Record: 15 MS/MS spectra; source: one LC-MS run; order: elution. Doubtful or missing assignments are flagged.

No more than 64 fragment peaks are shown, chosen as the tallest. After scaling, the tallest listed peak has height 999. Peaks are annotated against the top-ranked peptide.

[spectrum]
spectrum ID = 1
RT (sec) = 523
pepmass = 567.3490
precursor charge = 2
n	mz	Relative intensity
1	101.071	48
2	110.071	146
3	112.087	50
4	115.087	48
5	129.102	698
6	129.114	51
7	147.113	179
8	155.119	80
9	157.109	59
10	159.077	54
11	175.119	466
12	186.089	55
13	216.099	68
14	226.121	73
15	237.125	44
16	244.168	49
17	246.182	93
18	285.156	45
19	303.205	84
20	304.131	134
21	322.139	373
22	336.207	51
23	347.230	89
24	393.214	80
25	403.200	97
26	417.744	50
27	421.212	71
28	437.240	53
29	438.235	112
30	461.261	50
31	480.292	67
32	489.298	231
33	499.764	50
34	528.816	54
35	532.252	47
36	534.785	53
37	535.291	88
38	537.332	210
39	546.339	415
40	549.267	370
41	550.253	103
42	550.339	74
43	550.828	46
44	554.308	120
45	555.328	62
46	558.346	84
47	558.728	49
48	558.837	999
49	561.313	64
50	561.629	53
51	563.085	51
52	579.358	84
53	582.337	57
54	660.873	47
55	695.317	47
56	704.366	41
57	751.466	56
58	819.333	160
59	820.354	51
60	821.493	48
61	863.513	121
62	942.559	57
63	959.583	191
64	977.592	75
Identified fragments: 175.119 [y1 +R] | 579.358 [y4 +YLK] | 821.493 [y6 +IE] | 977.592 [y7 +R] | 489.298 [y7^2] | 555.328 [b4] | 959.583 [b7 +YLK] | 480.292 [b7^2] | 157.109 [y1-H2O] | 537.332 [b4-H2O] | 942.559 [b7-NH3] | 129.114 [a1] | 558.346 [prec-H2O^2] | 558.837 [prec-NH3^2] | 112.087 [immonium R-NH3]
Rank 1: RRIEYLKR, probability 0.30; or other, probability 0.70

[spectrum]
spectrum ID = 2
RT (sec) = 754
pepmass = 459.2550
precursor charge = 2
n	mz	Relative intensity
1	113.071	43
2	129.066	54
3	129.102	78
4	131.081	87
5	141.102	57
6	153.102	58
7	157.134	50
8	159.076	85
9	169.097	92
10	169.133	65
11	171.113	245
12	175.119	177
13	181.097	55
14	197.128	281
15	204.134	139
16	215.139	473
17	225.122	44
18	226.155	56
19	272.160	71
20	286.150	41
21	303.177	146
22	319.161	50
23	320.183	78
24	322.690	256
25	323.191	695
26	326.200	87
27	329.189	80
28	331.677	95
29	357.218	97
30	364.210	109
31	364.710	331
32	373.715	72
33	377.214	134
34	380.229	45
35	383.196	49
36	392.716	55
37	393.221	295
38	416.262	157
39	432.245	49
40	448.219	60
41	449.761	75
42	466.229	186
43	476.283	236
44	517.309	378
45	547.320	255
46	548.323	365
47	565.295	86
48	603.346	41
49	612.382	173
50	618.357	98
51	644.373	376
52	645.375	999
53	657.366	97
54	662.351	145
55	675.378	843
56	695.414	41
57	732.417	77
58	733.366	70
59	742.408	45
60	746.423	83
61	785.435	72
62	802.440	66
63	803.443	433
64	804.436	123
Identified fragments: 175.119 [y1 +R] | 303.177 [y2 +Q] | 416.262 [y3 +I] | 517.309 [y4 +T] | 618.357 [y5 +T] | 675.378 [y6 +G] | 286.150 [y2-NH3] | 657.366 [y6-H2O] | 329.189 [y6-H2O^2] | 225.122 [b2-H2O] | 383.196 [b4-H2O] | 215.139 [a2] | 272.160 [a3]
Rank 1: EIGTTIQR, probability 0.98
Mods: none
Formula: C38H68N12O14
Calculated monoisotopic mass: 916.4978 Da
Precursor mass error: -2.6 ppm
Probable co-eluting peptide: IGTPAVTTR/2 at m/z 458.27, with 171.113 [b2] | 377.214 [y3] | 476.283 [y4] | 547.320 [y5] | 644.373 [y6] | 802.440 [y8]

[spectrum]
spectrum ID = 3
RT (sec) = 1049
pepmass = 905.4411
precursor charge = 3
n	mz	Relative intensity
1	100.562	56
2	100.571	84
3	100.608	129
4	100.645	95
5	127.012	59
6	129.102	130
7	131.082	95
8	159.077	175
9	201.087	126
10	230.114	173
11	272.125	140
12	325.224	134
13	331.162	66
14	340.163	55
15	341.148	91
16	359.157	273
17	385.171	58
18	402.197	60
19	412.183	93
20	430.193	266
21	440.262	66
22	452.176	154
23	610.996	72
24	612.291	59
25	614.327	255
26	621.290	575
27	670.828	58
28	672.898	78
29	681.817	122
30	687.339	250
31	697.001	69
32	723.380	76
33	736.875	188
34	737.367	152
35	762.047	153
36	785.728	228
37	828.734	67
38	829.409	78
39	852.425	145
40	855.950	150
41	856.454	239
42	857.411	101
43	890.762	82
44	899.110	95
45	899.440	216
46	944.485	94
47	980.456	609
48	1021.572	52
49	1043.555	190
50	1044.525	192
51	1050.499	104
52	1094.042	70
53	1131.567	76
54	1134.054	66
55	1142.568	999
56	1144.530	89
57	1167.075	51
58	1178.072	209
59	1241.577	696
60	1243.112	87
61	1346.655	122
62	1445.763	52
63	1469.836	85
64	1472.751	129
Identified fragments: none
Rank 1: no reliable match

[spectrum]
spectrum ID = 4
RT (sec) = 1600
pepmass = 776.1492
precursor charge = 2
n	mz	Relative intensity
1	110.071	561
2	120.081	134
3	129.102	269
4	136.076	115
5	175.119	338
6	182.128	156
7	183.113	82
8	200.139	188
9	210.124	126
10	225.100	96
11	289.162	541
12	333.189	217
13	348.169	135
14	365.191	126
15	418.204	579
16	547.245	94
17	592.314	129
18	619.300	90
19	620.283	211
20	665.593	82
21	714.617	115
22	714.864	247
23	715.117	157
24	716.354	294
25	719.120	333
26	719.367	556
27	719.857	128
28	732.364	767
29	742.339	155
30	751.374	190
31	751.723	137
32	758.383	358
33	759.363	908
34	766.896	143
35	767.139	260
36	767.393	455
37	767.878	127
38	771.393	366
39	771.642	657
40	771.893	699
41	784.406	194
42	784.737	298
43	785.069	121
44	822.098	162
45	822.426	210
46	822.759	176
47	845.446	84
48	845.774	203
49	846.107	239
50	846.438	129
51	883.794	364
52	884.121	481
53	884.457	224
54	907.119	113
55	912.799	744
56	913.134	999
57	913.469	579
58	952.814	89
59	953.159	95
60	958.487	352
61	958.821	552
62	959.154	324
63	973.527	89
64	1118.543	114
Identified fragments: none
Rank 1: no peptide assigned

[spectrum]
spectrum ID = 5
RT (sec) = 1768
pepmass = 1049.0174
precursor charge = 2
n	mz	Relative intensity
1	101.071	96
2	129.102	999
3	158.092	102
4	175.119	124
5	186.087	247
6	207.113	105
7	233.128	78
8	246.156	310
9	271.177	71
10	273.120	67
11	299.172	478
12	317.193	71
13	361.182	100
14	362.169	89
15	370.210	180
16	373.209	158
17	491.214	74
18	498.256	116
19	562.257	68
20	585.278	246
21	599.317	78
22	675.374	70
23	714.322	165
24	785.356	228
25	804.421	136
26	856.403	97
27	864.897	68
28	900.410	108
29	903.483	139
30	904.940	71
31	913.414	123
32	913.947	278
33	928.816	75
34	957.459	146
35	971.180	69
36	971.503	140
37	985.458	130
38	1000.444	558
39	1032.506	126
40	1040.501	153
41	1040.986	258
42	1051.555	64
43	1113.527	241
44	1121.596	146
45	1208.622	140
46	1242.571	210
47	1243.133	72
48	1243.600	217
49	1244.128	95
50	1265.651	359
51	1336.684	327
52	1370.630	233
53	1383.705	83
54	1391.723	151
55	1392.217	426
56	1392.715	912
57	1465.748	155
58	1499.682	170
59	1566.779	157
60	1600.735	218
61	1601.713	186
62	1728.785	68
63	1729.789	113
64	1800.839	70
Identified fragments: none
Rank 1: unidentified

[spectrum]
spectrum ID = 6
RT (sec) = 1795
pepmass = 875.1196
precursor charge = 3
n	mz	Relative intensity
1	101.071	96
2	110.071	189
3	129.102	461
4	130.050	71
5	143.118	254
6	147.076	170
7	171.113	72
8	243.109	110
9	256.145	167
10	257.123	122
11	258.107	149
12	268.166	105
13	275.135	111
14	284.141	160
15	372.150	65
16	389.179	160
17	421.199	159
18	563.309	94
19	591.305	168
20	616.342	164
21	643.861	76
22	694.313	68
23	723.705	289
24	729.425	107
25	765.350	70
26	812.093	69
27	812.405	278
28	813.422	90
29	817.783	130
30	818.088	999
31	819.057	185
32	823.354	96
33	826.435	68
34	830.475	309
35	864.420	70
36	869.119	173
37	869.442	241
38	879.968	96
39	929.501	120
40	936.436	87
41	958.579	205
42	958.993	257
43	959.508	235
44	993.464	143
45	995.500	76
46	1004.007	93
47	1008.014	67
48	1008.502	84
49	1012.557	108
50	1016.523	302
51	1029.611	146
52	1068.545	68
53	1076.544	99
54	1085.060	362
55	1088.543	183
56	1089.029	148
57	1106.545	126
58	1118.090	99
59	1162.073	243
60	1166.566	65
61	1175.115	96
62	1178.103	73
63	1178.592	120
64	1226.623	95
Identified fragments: 958.993 [y18^2] | 1016.523 [y19^2 +D] | 1088.543 [y21^2 +GS] | 1162.073 [y22^2 +F] | 1008.014 [y19-NH3^2] | 1166.566 [b23-H2O^2] | 869.119 [prec-H2O^3] | 869.442 [prec-NH3^3] | 101.071 [immonium Q]
Rank 1: TAKFGSDPAVSQERADIAAYEAAVR, probability 0.55; or other, probability 0.45

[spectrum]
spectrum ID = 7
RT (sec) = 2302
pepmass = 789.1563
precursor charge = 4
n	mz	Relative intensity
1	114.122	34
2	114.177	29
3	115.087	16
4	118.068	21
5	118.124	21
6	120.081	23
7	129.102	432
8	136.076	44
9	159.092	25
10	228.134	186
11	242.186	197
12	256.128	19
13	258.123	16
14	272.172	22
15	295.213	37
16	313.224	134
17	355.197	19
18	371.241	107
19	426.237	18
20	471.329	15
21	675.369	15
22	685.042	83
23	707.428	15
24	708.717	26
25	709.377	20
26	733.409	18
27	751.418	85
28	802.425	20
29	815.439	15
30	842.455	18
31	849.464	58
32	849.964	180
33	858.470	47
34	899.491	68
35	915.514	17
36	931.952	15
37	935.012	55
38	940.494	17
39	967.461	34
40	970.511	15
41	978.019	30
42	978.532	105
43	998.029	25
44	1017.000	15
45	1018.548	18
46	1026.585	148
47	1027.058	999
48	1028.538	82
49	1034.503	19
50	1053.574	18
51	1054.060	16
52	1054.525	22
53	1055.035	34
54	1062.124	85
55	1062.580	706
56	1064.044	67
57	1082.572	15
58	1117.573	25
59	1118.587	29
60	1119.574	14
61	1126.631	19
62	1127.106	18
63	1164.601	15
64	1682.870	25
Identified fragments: 733.409 [y12^2] | 858.470 [y14^2 +SY] | 1054.060 [y17^2 +DYL] | 1082.572 [y18^2 +G] | 129.102 [y1-H2O] | 849.464 [y14-H2O^2] | 849.964 [y14-NH3^2] | 120.081 [immonium F] | 136.076 [immonium Y]
Rank 1: QYLQFFYGDYLSYPERIQFKHPSVK, probability 0.60; or other, probability 0.40
Probable co-eluting peptide: IKAPSAVPLRVDFAGGWLDVPR/3 at m/z 788.78, with 242.186 [b2] | 272.172 [y2] | 313.224 [b3] | 371.241 [y3] | 842.455 [y7] | 970.511 [y9] | 1117.573 [y10]

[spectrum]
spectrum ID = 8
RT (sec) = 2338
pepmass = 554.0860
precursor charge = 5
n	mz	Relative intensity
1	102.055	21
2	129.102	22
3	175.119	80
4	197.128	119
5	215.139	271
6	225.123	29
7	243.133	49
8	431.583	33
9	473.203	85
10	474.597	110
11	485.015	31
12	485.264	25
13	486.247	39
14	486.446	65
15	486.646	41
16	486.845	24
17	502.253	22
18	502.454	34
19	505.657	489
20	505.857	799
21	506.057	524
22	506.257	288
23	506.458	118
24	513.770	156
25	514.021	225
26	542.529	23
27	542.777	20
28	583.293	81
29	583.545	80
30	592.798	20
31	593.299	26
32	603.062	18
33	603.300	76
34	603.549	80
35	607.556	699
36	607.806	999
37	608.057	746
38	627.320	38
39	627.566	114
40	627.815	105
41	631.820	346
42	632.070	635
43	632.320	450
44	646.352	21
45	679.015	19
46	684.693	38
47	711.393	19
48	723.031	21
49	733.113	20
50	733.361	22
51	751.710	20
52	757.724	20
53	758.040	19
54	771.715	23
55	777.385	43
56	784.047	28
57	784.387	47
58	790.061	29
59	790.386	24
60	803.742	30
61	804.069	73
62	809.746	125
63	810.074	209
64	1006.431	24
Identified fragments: none
Rank 1: unidentified

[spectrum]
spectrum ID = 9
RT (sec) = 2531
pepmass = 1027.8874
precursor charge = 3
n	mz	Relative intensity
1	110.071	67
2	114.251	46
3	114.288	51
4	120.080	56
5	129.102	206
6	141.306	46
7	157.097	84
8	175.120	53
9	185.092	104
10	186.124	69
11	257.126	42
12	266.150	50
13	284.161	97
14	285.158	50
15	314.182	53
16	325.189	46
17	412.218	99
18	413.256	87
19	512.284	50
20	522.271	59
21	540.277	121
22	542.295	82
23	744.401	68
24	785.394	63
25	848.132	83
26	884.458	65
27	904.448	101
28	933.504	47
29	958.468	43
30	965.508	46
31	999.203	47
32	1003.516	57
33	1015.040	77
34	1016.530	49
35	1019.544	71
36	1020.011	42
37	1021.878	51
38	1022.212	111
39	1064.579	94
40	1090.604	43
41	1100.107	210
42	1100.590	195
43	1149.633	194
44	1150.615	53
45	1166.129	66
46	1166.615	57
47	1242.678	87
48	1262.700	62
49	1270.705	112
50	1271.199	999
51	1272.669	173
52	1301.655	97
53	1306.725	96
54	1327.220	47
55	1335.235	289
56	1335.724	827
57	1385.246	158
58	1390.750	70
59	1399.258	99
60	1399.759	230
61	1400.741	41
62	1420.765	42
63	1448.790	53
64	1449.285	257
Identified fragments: none
Rank 1: no reliable match
Some peaks fit a peptide that may have been co-isolated: GKGAVEGWVAVVRPGNILFEVGGVTESQAR/3 at m/z 1028.22, with 175.120 [y1] | 186.124 [b2] | 314.182 [b4] | 542.295 [b6] | 785.394 [b8] | 884.458 [b9] | 904.448 [y9] | 1003.516 [y10]

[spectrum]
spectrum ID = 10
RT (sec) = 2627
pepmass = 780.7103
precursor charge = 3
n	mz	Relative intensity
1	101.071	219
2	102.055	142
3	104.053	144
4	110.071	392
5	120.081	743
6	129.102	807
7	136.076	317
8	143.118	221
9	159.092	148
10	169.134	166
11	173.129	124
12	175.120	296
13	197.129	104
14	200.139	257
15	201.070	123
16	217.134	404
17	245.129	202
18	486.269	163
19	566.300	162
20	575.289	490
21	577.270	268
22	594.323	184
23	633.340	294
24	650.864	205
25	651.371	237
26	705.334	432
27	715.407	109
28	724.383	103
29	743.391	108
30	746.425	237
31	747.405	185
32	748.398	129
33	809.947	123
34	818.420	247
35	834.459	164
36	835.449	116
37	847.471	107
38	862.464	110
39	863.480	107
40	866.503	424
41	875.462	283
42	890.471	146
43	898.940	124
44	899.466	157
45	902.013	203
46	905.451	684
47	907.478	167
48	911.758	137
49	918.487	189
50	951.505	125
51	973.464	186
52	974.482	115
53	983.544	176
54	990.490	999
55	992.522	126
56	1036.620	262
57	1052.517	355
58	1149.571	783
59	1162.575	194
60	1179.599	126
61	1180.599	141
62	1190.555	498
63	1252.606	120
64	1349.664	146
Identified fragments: none
Rank 1: unidentified

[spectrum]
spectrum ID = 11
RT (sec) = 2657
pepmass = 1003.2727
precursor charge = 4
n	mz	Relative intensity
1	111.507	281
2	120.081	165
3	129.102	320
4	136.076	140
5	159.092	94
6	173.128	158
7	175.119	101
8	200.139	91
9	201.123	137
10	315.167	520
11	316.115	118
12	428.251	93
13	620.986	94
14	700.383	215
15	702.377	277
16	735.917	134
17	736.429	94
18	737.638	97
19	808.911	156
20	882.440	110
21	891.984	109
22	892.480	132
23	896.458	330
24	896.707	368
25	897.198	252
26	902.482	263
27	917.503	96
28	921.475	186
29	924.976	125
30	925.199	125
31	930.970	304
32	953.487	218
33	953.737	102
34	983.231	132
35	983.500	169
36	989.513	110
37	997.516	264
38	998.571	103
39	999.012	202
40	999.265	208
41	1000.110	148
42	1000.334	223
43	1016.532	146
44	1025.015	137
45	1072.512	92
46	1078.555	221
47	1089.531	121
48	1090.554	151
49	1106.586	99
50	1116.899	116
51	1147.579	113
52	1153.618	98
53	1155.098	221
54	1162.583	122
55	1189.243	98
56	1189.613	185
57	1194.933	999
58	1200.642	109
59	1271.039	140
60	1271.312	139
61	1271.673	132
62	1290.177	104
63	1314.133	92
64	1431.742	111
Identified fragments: none
Rank 1: no peptide assigned

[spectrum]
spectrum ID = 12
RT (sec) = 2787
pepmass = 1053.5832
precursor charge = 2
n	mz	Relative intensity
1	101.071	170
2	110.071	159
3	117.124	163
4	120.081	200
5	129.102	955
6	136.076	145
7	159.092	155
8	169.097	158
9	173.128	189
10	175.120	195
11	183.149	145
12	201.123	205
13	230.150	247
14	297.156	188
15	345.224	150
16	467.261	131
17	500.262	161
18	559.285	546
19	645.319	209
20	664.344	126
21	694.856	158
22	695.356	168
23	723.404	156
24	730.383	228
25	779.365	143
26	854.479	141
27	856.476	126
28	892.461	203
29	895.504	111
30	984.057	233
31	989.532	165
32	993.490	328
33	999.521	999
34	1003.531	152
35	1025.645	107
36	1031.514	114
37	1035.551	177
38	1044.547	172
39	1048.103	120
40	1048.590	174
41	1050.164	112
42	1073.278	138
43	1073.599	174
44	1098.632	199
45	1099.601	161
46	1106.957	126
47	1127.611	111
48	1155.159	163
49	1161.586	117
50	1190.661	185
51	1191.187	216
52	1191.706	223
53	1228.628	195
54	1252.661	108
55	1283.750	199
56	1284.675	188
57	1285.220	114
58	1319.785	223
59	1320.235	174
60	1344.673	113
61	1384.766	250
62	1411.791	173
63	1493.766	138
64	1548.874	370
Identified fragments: none
Rank 1: unknown

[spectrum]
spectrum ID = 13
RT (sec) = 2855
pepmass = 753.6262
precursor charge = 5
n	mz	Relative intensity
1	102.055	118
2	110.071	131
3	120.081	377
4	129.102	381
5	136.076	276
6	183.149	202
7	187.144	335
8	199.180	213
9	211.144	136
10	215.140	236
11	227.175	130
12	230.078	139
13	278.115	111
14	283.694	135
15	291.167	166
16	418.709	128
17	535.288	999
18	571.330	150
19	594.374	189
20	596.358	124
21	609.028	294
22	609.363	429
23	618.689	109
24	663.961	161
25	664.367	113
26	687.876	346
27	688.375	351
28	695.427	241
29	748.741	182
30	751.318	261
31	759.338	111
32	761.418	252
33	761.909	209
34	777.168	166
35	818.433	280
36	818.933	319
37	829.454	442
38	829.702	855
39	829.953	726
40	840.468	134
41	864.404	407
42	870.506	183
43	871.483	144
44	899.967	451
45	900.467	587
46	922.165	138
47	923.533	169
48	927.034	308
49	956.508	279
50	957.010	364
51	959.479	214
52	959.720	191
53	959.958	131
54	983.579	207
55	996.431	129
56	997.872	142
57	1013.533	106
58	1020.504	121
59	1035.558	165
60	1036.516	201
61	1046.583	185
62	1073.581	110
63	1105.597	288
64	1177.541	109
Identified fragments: none
Rank 1: unknown

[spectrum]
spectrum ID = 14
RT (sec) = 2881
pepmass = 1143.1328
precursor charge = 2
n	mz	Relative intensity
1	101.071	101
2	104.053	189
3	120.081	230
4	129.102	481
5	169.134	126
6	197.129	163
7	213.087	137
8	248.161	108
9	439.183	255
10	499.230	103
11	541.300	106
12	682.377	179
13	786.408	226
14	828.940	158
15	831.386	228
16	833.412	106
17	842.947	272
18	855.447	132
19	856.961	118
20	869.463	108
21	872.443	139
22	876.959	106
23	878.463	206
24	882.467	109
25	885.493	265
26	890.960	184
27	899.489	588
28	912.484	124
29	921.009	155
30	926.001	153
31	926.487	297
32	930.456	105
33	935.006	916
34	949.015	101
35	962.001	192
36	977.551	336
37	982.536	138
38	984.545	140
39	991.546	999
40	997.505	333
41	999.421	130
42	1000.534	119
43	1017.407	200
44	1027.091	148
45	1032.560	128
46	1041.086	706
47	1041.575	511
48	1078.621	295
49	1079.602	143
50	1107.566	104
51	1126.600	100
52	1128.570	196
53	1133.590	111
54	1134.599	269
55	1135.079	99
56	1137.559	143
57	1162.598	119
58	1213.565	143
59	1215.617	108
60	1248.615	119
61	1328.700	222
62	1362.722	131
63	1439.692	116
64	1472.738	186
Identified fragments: 872.443 [b9] | 1000.534 [b10 +K] | 1215.617 [b12 +QS] | 1328.700 [b13 +I] | 786.408 [b16^2 +GGE] | 842.947 [b17^2 +L] | 899.489 [b18^2 +L] | 935.006 [b19^2 +A] | 991.546 [b20^2 +L] | 1041.086 [b21^2 +V] | 499.230 [b6-H2O] | 982.536 [b10-H2O] | 890.960 [b18-NH3^2] | 926.001 [b19-H2O^2] | 926.487 [b19-NH3^2] | 1032.560 [b21-NH3^2] | 129.102 [a2] | 1134.599 [prec-NH3^2] | 101.071 [immonium Q] | 104.053 [immonium M]
Rank 1: GVMTGAQARKQSIGGELLALVW, probability 0.90
Mods: none
Formula: C101H169N29O29S
Calculated monoisotopic mass: 2284.2362 Da
Precursor mass error: +6.5 ppm

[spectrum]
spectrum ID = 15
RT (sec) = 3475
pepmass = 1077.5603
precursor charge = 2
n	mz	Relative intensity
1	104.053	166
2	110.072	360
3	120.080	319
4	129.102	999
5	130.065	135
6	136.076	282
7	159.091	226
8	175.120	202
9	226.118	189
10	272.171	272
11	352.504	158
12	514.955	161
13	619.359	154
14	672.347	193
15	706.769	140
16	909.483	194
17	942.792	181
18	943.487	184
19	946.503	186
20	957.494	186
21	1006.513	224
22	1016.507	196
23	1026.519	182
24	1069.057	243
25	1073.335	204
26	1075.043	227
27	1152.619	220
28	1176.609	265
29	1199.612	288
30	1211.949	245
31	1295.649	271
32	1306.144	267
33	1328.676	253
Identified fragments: none
Rank 1: no reliable match

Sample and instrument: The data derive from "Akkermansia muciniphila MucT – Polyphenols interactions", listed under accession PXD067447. The sample under study is from Akkermansia muciniphila ATCC BAA-835. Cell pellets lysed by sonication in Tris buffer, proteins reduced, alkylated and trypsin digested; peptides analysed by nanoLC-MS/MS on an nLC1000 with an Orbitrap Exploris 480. The proteins were cleaved with trypsin. Fragmentation was carried out by HCD, with Orbitrap Exploris 480 as the instrument.